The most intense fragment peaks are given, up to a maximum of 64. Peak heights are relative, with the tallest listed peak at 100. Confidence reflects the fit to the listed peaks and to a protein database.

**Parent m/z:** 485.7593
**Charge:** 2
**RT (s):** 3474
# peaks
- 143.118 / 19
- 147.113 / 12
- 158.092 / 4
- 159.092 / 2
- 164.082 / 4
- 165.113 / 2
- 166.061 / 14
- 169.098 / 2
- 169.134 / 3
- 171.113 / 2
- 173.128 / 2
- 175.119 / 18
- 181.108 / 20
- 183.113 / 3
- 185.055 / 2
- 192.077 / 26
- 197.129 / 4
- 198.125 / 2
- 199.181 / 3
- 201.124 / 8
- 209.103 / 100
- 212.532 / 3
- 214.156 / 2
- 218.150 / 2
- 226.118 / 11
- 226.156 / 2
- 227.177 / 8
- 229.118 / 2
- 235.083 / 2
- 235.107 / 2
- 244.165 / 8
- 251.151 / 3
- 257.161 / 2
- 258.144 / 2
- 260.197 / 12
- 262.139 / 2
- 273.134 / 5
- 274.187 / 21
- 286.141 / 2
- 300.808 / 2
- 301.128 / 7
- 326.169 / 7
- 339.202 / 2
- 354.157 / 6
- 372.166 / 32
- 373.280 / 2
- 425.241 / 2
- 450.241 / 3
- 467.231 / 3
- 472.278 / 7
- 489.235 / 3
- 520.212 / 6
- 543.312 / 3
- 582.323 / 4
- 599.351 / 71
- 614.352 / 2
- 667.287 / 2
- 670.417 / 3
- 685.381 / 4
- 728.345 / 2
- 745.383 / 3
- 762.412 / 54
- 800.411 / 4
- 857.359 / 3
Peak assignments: 175.119 is y1 +R, 274.187 is y2 +V, 599.351 is y5 +PVE, 762.412 is y6 +Y, 450.241 is y7^2 +H, 209.103 is b2 +AH, 372.166 is b3 +Y, 158.092 is y1-NH3, 257.161 is y2-NH3, 582.323 is y5-NH3, 745.383 is y6-NH3, 354.157 is b3-H2O, 181.108 is a2, 169.134 is internal-PV-CO, 197.129 is internal-PV, 201.124 is internal-VE-CO, 229.118 is internal-VE, 273.134 is internal-HY-CO, 301.128 is internal-HY, 326.169 is internal-PVE, 425.241 is internal-PVEV, 489.235 is internal-YPVE
Peptide call: AHYPVEVR, probability 0.98
Mods: none | Calculated mass: 969.5032 Da | Explained intensity: 66% | Bond coverage: 5 of 7 | Source protein: L-gulonolactone oxidase (Gulo, P10867) | Neutral mass: 969.504 Da | Stretches of unproven order: P4-E6

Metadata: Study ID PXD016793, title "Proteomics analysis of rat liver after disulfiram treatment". Organism of origin: Rattus norvegicus. Experimental condition: strain: Sprague-Dawley; material: liver; treatment: none (standard diet alone); dose: 0 mg/kg body weight; medium: standard diet; time: 12 weeks. The sample was digested using trypsin. The fragmentation method was HCD, and the measurements were made on Q Exactive.